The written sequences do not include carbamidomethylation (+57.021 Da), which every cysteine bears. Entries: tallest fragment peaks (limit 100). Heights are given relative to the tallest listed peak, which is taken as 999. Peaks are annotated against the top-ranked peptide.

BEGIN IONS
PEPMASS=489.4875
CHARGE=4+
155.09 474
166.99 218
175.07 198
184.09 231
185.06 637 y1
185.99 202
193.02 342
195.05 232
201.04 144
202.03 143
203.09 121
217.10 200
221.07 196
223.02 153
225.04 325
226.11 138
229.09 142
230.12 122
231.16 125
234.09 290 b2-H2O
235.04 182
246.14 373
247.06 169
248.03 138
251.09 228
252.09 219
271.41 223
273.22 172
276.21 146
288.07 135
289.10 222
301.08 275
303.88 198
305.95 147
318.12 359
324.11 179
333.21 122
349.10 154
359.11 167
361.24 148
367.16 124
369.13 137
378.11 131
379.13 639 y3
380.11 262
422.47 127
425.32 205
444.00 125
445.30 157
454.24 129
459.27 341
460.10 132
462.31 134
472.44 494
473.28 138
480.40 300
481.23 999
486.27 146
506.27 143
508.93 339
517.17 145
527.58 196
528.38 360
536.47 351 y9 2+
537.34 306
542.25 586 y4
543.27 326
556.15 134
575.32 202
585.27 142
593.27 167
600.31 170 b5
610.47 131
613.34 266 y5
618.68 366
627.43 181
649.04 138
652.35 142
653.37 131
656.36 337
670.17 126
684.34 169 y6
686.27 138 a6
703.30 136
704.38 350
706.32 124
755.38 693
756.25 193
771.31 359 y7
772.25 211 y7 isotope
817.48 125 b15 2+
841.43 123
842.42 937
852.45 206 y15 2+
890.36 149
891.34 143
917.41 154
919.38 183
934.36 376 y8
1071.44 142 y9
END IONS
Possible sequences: {"DK(+8)QGYNAVHYSAAYGHR(+10)": 0.99}
Monoisotopic mass: 1953.9201 Da
Precursor mass error: +0.4 ppm
Cleavages seen: 11 of 16
Neutral mass: 1953.921 Da
Residues the ladder does not order: D1-K2, Q3-Y5, N6-V8

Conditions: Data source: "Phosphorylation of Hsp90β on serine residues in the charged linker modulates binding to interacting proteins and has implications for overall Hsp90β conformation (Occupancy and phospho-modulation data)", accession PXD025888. The sample was sourced from Homo sapiens. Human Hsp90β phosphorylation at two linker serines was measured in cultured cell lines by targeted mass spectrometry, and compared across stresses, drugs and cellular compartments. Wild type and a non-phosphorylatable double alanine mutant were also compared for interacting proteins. Source instrument: Orbitrap Fusion. Low-resolution MS/MS; allow 0.5 m/z on fragment masses.